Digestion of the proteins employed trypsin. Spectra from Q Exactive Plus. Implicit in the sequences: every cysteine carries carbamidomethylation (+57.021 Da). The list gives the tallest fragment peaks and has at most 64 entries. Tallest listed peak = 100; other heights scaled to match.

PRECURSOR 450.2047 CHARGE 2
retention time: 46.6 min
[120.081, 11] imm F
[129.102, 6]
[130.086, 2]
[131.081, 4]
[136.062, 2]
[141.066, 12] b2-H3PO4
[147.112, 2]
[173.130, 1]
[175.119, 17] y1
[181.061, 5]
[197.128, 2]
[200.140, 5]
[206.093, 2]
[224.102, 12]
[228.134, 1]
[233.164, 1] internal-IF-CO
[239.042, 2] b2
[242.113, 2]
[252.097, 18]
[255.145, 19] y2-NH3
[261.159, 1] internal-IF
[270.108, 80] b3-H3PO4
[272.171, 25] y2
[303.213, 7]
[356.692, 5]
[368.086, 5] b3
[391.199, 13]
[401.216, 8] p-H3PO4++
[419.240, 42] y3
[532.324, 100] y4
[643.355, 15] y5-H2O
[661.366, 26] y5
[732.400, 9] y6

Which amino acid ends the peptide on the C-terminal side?
The residue is arginine (R).

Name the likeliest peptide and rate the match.
S(ph)AEIFPR - almost certain, 99%

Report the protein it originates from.
ALK and LTK ligand 1 (ALKAL1, Q6UXT8), residues 62 to 68.

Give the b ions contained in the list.
b2 and b3.